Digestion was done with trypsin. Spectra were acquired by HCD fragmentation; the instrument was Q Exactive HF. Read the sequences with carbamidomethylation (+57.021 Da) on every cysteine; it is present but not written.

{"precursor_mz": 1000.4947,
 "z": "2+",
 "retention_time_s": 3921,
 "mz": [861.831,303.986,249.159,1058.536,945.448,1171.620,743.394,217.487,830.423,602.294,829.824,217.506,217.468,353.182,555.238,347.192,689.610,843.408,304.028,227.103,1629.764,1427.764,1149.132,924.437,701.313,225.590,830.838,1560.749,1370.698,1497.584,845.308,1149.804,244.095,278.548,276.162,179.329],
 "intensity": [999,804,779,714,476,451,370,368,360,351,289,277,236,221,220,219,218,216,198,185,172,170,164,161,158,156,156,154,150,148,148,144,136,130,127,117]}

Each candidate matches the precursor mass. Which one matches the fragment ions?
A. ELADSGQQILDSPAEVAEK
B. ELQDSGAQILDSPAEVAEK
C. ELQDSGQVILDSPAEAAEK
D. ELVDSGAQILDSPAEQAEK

B - ELQDSGAQILDSPAEVAEK. Matched b and y ion counts: 8 for A, 10 for B, 4 for C and 1 for D.

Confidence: 99%
Peaks accounted for:
m/z 1058.54: y10
m/z 945.45: y9
m/z 1171.62: y11
m/z 743.39: y7
m/z 830.42: y8
m/z 353.18: b3-H2O
m/z 555.24: b5-H2O
m/z 347.19: y3
m/z 1629.76: y16
m/z 1427.76: y14
m/z 924.44: b9-H2O
m/z 701.31: b7
m/z 1370.70: y13